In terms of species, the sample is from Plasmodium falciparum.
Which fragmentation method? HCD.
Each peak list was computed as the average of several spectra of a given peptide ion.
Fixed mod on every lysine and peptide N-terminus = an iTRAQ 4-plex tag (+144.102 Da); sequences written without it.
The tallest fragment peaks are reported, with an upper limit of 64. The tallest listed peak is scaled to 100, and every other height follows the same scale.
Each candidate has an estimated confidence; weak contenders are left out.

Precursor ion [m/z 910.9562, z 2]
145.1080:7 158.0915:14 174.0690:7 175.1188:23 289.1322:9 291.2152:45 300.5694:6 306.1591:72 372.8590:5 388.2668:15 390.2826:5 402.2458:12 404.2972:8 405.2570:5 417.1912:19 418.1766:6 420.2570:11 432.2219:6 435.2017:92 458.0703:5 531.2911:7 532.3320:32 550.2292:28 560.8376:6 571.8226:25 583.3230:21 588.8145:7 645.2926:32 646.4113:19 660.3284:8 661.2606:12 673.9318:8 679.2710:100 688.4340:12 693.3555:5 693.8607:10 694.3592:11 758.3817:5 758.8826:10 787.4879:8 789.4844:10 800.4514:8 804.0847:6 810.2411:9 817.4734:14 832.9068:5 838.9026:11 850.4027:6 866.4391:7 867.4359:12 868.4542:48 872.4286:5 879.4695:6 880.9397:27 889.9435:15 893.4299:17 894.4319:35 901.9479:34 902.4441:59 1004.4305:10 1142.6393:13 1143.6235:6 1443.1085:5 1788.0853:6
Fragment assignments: 175.1188 (y1 +R); 306.1591 (y2 +M); 435.2017 (y3 +E); 550.2292 (y4 +D); 679.2710 (y5 +E); 1004.4305 (y8 +PID); 645.2926 (y10^2 +RE); 532.3320 (b2 +KD); 688.4340 (b3 +R); 817.4734 (b4 +E); 1142.6393 (b7 +PID); 571.8226 (b7^2); 693.8607 (b9^2 +ED); 758.3817 (b10^2 +E); 158.0915 (y1-NH3); 289.1322 (y2-NH3); 417.1912 (y3-H2O); 418.1766 (y3-NH3); 661.2606 (y5-H2O); 800.4514 (b4-NH3); 789.4844 (a4); 901.9479 (p-H2O^2); 902.4441 (p-NH3^2); 145.1080 (intact tag); 694.3592 (b9^2 M+1); 1143.6235 (b7 M+1)
Call: KDREPIDEDEMR, firm, 99%
PTMs: only the fixed ones; Formula: C69[13C]6H125N21[15N]2O27S; Bonds covered: 8 of 11; From protein: DNA/RNA-binding protein ALBA1 (ALBA1, Q8IAX8); Organism: Plasmodium falciparum; Residues the ladder does not order: K1-D2, P5-D7